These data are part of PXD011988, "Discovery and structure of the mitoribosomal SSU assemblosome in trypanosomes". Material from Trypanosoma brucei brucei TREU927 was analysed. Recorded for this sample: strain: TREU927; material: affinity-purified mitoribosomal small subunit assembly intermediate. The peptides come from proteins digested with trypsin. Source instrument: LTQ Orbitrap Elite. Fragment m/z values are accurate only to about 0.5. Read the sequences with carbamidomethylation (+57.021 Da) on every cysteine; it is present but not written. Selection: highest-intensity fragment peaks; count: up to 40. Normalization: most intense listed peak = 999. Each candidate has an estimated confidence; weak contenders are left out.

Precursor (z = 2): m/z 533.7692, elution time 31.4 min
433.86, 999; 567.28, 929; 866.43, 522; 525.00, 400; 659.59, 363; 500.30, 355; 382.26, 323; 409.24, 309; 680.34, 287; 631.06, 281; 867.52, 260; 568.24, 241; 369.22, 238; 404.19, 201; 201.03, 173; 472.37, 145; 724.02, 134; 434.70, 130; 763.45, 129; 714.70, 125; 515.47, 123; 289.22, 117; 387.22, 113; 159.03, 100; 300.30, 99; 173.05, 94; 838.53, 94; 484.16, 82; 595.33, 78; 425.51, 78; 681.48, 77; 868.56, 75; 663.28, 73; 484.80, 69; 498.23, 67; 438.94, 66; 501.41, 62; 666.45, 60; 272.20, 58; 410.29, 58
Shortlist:
  VTWIYDGGR [99%]
Molecular formula: C49H71N13O14
Precursor mass error: -0.5 ppm
Explained intensity: 65%
Bonds covered: 6 of 8
Protein: Uncharacterized protein (Tb11.01.2370, Q383L9)
Location: 258-266
Order not fixed by the main ion series: G7-R9
Identified fragments:
433.86, 999 "y7^2+"; 567.28, 929 "y5"; 866.43, 522 "y7"; 525.00, 400 "parent-18^2+"; 659.59, 363 "?"; 500.30, 355 "b4"; 382.26, 323 "?"; 409.24, 309 "?"; 680.34, 287 "y6"; 631.06, 281 "?"; 867.52, 260 "y7 iso1"; 568.24, 241 "y5 iso1"; 369.22, 238 "b3-18"; 404.19, 201 "y4"; 201.03, 173 "b2"; 472.37, 145 "?"; 724.02, 134 "?"; 434.70, 130 "?"; 763.45, 129 "?"; 714.70, 125 "?"; 515.47, 123 "?"; 289.22, 117 "y3"; 387.22, 113 "b3"; 159.03, 100 "imm W"; 300.30, 99 "?"; 173.05, 94 "a2"; 838.53, 94 "?"; 484.16, 82 "y8^2+"; 595.33, 78 "?"; 425.51, 78 "?"; 681.48, 77 "y6 iso1"; 868.56, 75 "?"; 663.28, 73 "?"; 484.80, 69 "?"; 498.23, 67 "?"; 438.94, 66 "?"; 501.41, 62 "b4 iso1"; 666.45, 60 "?"; 272.20, 58 "y3-17"; 410.29, 58 "?"